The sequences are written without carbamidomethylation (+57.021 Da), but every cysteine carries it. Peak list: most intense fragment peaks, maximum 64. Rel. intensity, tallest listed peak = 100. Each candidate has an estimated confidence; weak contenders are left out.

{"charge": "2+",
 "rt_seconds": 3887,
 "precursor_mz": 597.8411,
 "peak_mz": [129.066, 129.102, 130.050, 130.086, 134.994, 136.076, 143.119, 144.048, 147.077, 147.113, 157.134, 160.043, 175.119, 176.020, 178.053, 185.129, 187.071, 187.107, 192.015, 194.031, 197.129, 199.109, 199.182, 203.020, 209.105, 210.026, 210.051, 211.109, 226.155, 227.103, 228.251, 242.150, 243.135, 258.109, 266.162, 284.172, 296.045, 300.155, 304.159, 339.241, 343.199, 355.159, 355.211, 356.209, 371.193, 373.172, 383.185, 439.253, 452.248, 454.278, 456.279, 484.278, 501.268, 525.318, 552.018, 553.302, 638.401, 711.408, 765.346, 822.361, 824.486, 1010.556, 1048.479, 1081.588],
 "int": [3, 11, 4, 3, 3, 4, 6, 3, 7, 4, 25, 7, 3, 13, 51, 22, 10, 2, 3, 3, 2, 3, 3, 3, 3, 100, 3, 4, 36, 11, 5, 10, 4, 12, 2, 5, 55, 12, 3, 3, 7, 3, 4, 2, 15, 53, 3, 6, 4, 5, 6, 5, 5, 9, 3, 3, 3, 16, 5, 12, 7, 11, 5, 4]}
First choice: LAGELLPKPEQ
ID confidence: 99%
Modified residues: none
Precursor error: +1.7 ppm
Matched intensity: 35%
Bonds covered: 8 of 10
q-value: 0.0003
Source protein: Probable serine/threonine-protein kinase kinX (LOC112459079, A0A6J1QDG5)
Observed mass: 1193.668 Da
Residues the ladder does not order: L6-P7, P9-E10
Interpreted peaks: {"y(1)-H2O": 129.066, "y(1)-NH3": 130.050, "y(1)": 147.077, "a(2)": 157.134, "b(2)": 185.129, "b(3)": 242.150, "y(2)-H2O": 258.109, "internal GEL": 300.155, "internal LPK": 339.241, "a(4)": 343.199, "y(3)-H2O": 355.159, "y(6)(2+)": 356.209, "b(4)": 371.193, "y(3)": 373.172, "internal PKPE": 452.248, "b(5)": 484.278, "y(4)": 501.268, "y(6)": 711.408, "y(7)": 824.486, "y(9)": 1010.556, "y(10)": 1081.588}

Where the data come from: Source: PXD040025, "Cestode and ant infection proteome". The sample originates from Temnothorax nylanderi. Digestion protease: trypsin. For these measurements the instrument was Q Exactive HF and fragmentation was done by HCD.